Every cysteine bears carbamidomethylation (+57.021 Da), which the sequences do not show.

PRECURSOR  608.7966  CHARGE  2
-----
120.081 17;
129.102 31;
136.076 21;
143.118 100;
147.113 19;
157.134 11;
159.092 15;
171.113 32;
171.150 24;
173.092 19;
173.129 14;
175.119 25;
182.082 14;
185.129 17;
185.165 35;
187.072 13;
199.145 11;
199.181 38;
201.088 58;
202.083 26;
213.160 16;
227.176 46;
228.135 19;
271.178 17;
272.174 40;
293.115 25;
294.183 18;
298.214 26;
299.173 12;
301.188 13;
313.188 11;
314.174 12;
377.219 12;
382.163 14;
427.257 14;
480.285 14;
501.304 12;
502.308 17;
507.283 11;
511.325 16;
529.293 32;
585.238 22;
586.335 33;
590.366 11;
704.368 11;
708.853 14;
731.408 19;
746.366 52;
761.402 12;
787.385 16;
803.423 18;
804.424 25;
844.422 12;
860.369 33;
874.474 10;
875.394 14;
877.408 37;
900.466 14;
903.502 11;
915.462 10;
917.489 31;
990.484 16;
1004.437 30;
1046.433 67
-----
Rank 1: EPIMCSNIPR - near certain, 99%
Modified residues: only the fixed ones | Calculated monoisotopic mass: 1215.5740 Da | Precursor error: +3.8 ppm | Matched intensity: 14% | Cleavages seen: 6 of 9 | Observed mass: 1215.579 Da
Annotation:
- y1, 175.119
- y2, 272.174
- y5, 586.335
- y6, 746.366
- y7, 877.408
- y8, 990.484

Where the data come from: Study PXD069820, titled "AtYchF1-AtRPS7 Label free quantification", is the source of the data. The specimen is from Arabidopsis thaliana. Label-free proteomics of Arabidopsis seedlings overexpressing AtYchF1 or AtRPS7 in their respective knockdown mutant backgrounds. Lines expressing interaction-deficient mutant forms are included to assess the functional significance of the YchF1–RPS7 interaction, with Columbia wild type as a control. The sample: material: whole seedlings; time: 11 days old. Cleavage enzyme: trypsin. Instrument used: Orbitrap Fusion Lumos. Fragmentation used: HCD.